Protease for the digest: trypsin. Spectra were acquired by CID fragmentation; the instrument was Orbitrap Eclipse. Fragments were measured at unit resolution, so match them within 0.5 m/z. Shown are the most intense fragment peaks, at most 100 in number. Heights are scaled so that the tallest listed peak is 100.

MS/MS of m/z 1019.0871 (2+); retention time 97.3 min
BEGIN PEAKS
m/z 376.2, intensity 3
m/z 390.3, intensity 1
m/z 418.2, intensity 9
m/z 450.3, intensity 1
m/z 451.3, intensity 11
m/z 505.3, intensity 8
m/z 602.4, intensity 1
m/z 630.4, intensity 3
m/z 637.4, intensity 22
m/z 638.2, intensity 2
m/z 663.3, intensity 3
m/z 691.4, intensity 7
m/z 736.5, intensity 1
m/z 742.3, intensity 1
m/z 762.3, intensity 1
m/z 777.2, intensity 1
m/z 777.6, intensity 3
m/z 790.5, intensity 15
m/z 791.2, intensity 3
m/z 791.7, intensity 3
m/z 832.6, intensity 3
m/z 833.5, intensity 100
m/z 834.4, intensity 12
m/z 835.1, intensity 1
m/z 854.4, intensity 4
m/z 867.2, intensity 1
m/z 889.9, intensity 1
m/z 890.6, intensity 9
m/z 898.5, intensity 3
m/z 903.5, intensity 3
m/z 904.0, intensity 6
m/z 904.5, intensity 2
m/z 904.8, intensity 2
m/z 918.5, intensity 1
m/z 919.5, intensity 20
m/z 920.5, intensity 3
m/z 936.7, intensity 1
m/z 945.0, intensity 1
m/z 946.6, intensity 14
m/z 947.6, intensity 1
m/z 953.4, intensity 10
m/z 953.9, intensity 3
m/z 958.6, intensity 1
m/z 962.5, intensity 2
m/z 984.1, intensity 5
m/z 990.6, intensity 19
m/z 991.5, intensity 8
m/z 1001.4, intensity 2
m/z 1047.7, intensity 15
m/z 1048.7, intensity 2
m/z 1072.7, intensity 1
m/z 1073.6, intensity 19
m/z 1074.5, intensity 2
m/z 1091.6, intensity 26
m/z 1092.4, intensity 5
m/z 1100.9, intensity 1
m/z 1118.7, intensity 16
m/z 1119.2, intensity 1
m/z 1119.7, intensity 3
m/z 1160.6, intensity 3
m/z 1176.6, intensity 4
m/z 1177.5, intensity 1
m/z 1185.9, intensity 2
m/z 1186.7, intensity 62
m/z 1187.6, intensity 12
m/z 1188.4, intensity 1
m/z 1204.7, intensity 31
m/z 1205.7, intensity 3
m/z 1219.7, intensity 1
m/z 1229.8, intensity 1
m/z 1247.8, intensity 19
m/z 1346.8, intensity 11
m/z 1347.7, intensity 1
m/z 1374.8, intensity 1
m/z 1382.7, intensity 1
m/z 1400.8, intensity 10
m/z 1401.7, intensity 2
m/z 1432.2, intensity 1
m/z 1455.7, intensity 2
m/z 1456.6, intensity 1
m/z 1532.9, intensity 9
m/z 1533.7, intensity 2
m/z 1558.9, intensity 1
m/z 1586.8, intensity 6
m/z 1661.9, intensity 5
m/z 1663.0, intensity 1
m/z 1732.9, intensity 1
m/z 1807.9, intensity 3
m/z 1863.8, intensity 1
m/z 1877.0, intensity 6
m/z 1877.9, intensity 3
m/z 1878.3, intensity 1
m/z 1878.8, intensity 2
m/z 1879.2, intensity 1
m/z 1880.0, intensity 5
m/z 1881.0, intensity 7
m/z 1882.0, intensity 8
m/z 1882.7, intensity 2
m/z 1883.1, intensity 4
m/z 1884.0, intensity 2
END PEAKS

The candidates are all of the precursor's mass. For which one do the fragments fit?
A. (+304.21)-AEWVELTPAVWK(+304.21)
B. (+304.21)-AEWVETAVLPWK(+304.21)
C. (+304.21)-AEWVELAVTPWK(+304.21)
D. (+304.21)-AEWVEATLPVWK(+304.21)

D
Count the b and y ions that match: 16 for A, 16 for B, 15 for C and 21 for D.

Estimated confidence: confident, 99%
Peak labels: b_1 376.2 | y_1 451.3 | b_2 505.3 | y_2 637.4 | y_2 13C 638.2 | a_3 663.3 | b_3 691.4 | y_3 736.5 | b_4 790.5 | y_4 833.5 | y_4 13C 834.4 | b_5 919.5 | b_5 13C 920.5 | y_5 946.6 | y_5 13C 947.6 | b_6 990.6 | b_6 13C 991.5 | y_6 1047.7 | y_6 13C 1048.7 | b_7-H2O 1073.6 | b_7-H2O 13C 1074.5 | b_7 1091.6 | b_7 13C 1092.4 | y_7 1118.7 | a_8 1176.6 | b_8-H2O 1186.7 | b_8-H2O 13C 1187.6 | b_8 1204.7 | b_8 13C 1205.7 | y_8 1247.8 | y_9 1346.8 | y_9 13C 1347.7 | b_10 1400.8 | b_10 13C 1401.7 | y_10 1532.9 | b_11 1586.8 | y_11 1661.9 | y_11 13C 1663.0